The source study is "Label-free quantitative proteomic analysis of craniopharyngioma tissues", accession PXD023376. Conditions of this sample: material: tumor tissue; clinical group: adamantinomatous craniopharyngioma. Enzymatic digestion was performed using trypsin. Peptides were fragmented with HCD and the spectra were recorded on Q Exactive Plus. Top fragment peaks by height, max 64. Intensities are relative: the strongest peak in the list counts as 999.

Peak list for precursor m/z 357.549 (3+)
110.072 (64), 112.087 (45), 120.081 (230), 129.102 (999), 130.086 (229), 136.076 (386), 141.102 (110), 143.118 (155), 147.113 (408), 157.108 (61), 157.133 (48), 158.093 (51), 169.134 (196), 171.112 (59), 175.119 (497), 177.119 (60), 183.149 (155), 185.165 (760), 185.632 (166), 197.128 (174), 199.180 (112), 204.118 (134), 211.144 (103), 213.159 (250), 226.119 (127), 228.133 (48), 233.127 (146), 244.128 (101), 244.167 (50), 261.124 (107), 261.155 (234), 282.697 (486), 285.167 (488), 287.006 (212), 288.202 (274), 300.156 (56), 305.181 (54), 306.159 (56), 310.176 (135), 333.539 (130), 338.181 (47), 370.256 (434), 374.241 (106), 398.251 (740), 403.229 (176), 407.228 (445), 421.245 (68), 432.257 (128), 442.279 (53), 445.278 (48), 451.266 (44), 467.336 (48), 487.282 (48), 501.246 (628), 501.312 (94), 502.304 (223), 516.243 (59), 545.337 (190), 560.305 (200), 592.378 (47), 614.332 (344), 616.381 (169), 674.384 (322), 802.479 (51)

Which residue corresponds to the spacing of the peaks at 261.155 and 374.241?
They sit 113.086 apart, and that matches leucine or isoleucine (L/I) (residue mass 113.084).

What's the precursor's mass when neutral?
That works out to 1069.625 Da: (m/z − 1.00728) × 3.

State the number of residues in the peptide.
9 residues.

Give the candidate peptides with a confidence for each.
RQIIDAINK (confidence 0.99)

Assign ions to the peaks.
y1 147.113
y2 261.155
y3 374.241
y4 445.278
y5 560.305
b2 285.167
b3 398.251
y1-H2O 129.102
y1-NH3 130.086
y2-NH3 244.128
a3 370.256
IDA internal 300.156
immonium R-NH3 112.087